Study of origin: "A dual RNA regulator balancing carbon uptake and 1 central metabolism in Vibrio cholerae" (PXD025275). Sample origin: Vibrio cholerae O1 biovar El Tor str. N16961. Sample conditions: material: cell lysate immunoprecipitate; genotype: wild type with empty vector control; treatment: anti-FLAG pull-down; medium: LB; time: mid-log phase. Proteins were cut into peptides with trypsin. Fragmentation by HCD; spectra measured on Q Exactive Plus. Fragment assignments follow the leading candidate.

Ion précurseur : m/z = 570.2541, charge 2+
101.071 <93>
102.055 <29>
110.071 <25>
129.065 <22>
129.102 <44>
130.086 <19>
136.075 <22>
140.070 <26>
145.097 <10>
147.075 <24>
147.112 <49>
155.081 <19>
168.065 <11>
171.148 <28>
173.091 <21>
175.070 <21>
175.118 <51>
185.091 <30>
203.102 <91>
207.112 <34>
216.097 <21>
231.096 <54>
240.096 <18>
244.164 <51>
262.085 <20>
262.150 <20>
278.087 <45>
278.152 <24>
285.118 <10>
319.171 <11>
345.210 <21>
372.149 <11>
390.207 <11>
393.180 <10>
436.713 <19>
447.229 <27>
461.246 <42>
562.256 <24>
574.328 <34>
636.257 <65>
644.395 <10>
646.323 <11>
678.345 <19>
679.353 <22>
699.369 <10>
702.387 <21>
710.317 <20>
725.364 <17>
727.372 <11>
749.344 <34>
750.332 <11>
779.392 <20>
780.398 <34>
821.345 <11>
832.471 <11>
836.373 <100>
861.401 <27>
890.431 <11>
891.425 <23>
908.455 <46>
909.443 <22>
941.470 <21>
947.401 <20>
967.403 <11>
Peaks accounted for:
  147.112 y1 +K
  278.152 y2 +M
  393.180 y3 +D
  710.317 y6 +M[Oxidation]VA
  173.091 b2 +AT
  129.102 y1-H2O
  130.086 y1-NH3
  646.323 y6-CH4SO
  821.345 y7-NH3
  155.081 b2-H2O
  145.097 a2
  101.071 Imm-Q
  102.055 Imm-E
First choice: ATEQM[Oxidation]VADMK - 90%
Theoretical neutral mass: 1138.4998 Da
Precursor error: -5.4 ppm
From protein: Iron(III) ABC transporter, periplasmic iron-compound-binding protein (VC_A0227, Q9KMU2)
Protein positions: 318-327
Order not fixed by the main ion series: A1-T2, E3-Q4, M5-A7